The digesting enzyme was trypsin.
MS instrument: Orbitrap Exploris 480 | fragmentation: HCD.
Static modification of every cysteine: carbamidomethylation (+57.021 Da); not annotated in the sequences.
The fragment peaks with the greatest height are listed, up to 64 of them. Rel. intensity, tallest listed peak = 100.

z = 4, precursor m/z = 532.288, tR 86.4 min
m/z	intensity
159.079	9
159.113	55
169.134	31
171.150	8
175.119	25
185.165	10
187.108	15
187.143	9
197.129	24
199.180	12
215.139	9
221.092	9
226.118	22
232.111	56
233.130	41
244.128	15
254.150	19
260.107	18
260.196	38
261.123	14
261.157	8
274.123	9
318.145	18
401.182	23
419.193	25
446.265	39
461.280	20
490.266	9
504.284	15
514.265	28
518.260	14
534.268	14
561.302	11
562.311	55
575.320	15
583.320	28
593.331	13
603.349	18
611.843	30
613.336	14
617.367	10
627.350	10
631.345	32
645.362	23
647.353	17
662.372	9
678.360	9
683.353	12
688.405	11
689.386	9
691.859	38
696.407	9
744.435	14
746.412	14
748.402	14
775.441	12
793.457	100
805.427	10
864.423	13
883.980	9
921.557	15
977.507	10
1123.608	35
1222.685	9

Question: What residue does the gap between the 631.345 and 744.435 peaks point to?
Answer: gap=113.090; residue=leucine or isoleucine (L/I); residue mass=113.084

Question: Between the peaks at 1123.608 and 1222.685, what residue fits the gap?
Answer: The two peaks differ by 99.077; this matches valine (V), residue mass 99.068.

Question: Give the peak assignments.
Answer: 159.079 [int. GT] | 159.113 [int. VS-CO] | 169.134 [a2] | 187.108 [int. VS] | 187.143 [int. TL-CO] | 197.129 [b2] | 215.139 [int. TL] | 221.092 [int. YG] | 232.111 [int. CV-CO] | 233.130 [int. PY-CO] | 244.128 [int. DK] | 260.107 [int. CV] | 260.196 [y2] | 261.123 [int. PY] | 274.123 [int. LC] | 318.145 [int. PYG] | 419.193 [int. PYGT] | 446.265 [y4] | 461.280 [y8^2] | 490.266 [a5] | 518.260 [b5] | 534.268 [int. PLHGE] | 562.311 [y10^2] | 583.320 [y5] | 603.349 [a6] | 611.843 [y11^2] | 613.336 [b6-H2O] | 631.345 [b6] | 645.362 [int. PYGTLL] | 647.353 [int. PLHGEL] | 683.353 [y12-NH3^2] | 691.859 [y12^2] | 696.407 [y6] | 744.435 [b7] | 748.402 [y13^2] | 775.441 [y7-H2O] | 793.457 [y7] | 883.980 [y16^2] | 921.557 [y8] | 1123.608 [y10] | 1222.685 [y11]

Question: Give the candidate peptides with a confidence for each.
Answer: VPYGTLLCVSDKPLHGELK
Confidence: 0.99
Next best: nothing close

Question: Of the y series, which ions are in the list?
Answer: y2, y4, y5, y6, y7, y8, y10, y11, y12, y13 and y16.